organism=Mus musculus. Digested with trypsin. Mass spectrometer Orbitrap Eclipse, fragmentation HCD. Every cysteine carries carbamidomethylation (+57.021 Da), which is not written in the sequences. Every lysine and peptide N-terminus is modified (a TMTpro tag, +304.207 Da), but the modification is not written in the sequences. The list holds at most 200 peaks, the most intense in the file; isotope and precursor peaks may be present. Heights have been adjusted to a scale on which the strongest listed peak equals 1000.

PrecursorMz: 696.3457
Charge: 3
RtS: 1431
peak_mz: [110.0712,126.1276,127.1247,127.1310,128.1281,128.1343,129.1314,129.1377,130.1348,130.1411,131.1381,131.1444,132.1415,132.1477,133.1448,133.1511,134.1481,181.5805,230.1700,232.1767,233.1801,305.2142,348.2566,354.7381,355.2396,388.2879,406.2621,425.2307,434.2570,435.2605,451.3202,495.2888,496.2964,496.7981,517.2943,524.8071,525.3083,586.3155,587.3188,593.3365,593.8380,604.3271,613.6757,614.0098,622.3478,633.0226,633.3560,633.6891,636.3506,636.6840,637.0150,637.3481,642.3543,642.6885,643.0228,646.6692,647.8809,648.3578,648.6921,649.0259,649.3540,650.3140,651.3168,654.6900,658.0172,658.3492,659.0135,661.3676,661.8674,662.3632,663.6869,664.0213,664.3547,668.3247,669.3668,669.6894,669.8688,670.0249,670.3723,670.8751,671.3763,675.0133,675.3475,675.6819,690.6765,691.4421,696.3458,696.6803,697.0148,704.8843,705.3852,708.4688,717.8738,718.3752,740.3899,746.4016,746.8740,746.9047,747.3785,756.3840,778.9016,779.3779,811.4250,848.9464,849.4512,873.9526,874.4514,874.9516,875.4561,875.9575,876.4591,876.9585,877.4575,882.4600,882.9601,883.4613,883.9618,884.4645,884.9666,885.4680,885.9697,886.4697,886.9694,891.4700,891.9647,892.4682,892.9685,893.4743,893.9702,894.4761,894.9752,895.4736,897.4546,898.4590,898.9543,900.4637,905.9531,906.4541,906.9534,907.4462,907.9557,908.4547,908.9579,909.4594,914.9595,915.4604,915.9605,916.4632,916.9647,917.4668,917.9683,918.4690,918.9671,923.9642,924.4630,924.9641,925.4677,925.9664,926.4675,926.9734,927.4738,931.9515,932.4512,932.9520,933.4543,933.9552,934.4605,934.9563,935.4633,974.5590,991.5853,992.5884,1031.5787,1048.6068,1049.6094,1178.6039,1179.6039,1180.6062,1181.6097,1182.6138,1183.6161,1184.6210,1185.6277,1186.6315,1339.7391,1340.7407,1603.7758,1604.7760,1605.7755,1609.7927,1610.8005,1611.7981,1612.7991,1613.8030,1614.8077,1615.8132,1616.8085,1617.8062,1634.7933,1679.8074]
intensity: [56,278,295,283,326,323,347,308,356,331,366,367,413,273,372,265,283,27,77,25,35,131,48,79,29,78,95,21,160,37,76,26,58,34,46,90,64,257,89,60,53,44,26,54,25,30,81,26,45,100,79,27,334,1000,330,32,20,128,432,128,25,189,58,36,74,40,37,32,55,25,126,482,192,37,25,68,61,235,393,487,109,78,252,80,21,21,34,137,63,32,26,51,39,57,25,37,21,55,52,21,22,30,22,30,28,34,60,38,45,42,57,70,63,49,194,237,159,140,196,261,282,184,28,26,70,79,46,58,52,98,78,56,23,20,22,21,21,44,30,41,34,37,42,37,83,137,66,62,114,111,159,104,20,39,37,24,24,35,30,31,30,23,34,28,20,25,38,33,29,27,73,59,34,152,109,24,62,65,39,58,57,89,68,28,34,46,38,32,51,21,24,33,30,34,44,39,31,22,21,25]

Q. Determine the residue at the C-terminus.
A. Lysine, symbol K.

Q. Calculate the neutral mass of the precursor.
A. Evaluating 3 × (m/z − 1.00728) gives 2086.015 Da.

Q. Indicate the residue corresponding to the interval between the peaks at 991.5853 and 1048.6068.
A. Subtraction gives 57.0215, which matches the residue mass of glycine (G) (57.0215).

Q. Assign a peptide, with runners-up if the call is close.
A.
#1 EM[Oxidation]S[Phospho]PGHGPGETRK (confident)

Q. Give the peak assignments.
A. 110.0712 [imm. H], 126.1276 [reporter ion], 127.1247 [reporter ion], 127.1310 [reporter ion], 128.1281 [reporter ion], 128.1343 [reporter ion], 129.1314 [reporter ion], 129.1377 [reporter ion], 130.1348 [reporter ion], 130.1411 [reporter ion], 131.1381 [reporter ion], 131.1444 [reporter ion], 132.1415 [reporter ion], 132.1477 [reporter ion], 133.1448 [reporter ion], 133.1511 [reporter ion], 134.1481 [reporter ion], 305.2142 [tag ion], 354.7381 [y3^2], 355.2396 [y3^2+i], 406.2621 [a1], 434.2570 [b1], 435.2605 [b1+i], 451.3202 [y1], 496.2964 [y6^2], 496.7981 [y6^2+i], 517.2943 [b2-CH4SO], 524.8071 [y7^2], 525.3083 [y7^2+i], 593.3365 [y8^2], 593.8380 [y8^2+i], 650.3140 [b3-H3PO4], 651.3168 [b3-H3PO4+i], 661.3676 [y10-H2O^2], 663.6869 [precursor-H3PO4^3], 670.3723 [y10^2], 670.8751 [y10^2+i], 671.3763 [y10^2+2i], 675.0133 [precursor-CH4SO^3], 690.6765 [precursor-NH3^3], 691.4421 [y3-NH3], 696.3458 [precursor^3], 704.8843 [y11-H3PO4^2], 705.3852 [y11-H3PO4^2+i], 708.4688 [y3], 974.5590 [y6-NH3], 991.5853 [y6], 992.5884 [y6+i], 1031.5787 [y7-NH3], 1048.6068 [y7], 1049.6094 [y7+i], 1339.7391 [y10], 1340.7407 [y10+i]

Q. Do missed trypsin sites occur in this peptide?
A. Missed after R12; count 1.

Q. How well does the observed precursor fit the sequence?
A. From the calculated m/z, 696.3461, an error of -0.5 ppm follows.

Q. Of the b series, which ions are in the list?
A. b1.

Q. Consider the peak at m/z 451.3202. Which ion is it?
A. m/z 451.3202, ion y1, the last residue (K), charge 1+.